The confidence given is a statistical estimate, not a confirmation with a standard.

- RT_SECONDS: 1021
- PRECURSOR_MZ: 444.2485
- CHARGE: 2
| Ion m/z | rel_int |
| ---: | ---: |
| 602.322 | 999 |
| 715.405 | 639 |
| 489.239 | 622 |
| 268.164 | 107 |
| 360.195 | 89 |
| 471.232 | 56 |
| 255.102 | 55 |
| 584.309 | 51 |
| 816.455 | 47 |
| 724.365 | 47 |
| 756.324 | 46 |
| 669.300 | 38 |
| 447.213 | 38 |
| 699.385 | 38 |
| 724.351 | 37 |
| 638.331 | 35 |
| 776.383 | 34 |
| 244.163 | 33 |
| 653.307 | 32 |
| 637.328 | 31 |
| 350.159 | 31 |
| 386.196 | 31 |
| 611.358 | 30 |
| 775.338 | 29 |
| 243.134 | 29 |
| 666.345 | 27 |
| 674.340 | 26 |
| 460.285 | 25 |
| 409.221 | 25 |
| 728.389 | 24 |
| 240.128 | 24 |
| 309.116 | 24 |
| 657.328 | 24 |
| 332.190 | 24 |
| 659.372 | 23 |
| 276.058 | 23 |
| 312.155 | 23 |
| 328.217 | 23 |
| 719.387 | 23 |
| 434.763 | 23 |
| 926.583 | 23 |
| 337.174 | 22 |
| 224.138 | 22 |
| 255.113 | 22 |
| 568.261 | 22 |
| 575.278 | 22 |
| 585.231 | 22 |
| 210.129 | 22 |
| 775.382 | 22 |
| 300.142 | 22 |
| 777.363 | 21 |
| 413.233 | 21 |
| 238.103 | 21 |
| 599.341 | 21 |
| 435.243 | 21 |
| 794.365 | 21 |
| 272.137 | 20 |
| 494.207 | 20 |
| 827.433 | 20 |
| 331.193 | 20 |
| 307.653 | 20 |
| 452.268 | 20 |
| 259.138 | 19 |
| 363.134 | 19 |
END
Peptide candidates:
1. ATLIEANR: 99%
Chemical formula: C37H66N12O13
Calculated mass: 886.4872 Da
Share of listed intensity explained: 66%
Cleavages seen: 6 of 7
From protein: Formin-like protein 1 (FMNL1, O95466)
Position in protein: 707-714
Protein's organism: Homo sapiens
Observed mass: 886.482 Da
Peak labels:
y3	360.20
y4	489.24
y5	602.32
y6	715.41
y7	816.46
b6	599.34
y2-NH3	272.14
y4-H2O	471.23
y5-H2O	584.31
b3-H2O	268.16
prec-H2O^2	435.24
int. IE	243.13

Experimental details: The material is from Homo sapiens. The sample: material: esophagogastric junction tissue. Digestion enzyme: trypsin. The mass spectrometer used for acquisition was autoflex.